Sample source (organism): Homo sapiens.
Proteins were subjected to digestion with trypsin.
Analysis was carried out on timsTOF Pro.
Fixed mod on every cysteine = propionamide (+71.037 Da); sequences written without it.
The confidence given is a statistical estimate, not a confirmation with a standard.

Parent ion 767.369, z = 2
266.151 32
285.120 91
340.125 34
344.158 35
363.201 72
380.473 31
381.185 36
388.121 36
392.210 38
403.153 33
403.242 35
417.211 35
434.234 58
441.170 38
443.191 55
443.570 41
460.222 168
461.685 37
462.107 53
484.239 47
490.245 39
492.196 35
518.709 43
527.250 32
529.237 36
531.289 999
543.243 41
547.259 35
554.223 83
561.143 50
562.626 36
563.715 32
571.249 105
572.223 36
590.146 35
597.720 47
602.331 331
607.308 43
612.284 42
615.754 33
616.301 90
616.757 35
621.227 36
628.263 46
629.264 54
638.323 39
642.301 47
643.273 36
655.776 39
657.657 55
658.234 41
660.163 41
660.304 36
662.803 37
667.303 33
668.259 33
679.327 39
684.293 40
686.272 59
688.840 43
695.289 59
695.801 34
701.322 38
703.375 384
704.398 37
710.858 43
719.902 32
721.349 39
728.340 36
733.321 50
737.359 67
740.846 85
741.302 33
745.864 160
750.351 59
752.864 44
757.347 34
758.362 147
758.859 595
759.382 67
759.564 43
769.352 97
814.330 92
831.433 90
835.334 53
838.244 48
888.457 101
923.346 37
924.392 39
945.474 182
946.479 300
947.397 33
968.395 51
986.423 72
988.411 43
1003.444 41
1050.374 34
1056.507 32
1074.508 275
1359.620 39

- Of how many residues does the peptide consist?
  16 residues long.

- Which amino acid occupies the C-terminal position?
  Arginine, written R.

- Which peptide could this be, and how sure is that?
  1. GGTSR[Deamidated]EGGQTAPASTR [0.90]

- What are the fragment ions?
  m/z 531.29: y5
m/z 758.86: p-17^2
m/z 703.38: y7
m/z 602.33: y6
m/z 1074.51: y11
m/z 945.47: y10
m/z 460.22: b5
m/z 758.36: p-18^2
m/z 571.25: b6-18
m/z 888.46: y9
m/z 814.33: b9-17
m/z 285.12: b4-18
m/z 831.43: y8
m/z 616.30: y12^2
m/z 363.20: y3
m/z 986.42: b11-17
m/z 686.27: b8-17
m/z 434.23: y4
m/z 443.19: b5-17
m/z 629.26: b7-17
m/z 628.26: b7-18
m/z 607.31: y12-18^2
m/z 1003.44: b11
m/z 1359.62: b15
m/z 572.22: b6-17
m/z 344.16: int(R[Deamidated]EG)
m/z 417.21: y4-17
m/z 1056.51: y11-18